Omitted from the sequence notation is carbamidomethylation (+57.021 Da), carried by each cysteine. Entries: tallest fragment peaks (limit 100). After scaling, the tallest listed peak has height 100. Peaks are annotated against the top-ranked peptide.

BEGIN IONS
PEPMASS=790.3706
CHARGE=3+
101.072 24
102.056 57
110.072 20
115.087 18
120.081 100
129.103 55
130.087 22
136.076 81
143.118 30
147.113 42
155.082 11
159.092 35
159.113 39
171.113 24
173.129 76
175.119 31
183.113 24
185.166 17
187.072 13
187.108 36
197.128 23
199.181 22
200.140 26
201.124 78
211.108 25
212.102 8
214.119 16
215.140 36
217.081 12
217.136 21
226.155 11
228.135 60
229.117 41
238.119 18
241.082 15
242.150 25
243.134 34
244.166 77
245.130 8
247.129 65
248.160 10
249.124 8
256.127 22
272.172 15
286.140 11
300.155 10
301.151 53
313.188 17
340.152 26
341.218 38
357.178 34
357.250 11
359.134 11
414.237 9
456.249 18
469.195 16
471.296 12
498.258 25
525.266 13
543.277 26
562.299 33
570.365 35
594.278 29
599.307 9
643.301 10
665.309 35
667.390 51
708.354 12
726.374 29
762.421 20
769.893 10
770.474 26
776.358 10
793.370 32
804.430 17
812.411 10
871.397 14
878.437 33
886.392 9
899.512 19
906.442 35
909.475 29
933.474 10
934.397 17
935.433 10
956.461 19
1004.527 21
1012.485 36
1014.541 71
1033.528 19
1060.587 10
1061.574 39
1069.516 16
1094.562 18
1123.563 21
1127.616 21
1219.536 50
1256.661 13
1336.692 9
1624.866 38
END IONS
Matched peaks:
  147.113 y1 +K
  248.160 y2 +T
  594.278 y4 +CW
  665.309 y5 +A
  793.370 y6 +Q
  906.442 y7 +L
  1069.516 y8 +Y
  229.117 b2 +EV
  871.397 b8
  129.103 y1-H2O
  130.087 y1-NH3
  776.358 y13-H2O++
  211.108 b2-H2O
  340.152 b3-H2O
  469.195 b4-H2O
  102.056 a1
  201.124 a2
  242.150 internal-AAV
  300.155 internal-AVE
  313.188 internal-LQA
  101.072 imm Q
  136.076 imm Y
  159.092 imm W
Best hit: EVEELEAAVENSYLQACWTK
Est. probability: 90%
Mods: only the fixed ones | Chemical formula: C103H157N25O37S | Calculated monoisotopic mass: 2368.0893 Da | Share of listed intensity explained: 27% | Backbone bonds with an ion: 9 of 19 | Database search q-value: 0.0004 | Neutral mass: 2368.090 Da | Residues the ladder does not order: E1-V2, E3-A8, V9-S12, C17-W18

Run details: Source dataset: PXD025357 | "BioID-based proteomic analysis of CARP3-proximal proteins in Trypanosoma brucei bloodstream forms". Source species: Trypanosoma brucei. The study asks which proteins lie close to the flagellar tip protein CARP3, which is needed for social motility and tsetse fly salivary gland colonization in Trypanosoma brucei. Experimental condition: material: cells; time: bloodstream form. Protease: trypsin. Acquisition was done on Q Exactive. These are deconvoluted peaks, so an ion of higher charge, the precursor included, can appear at its 1+ m/z.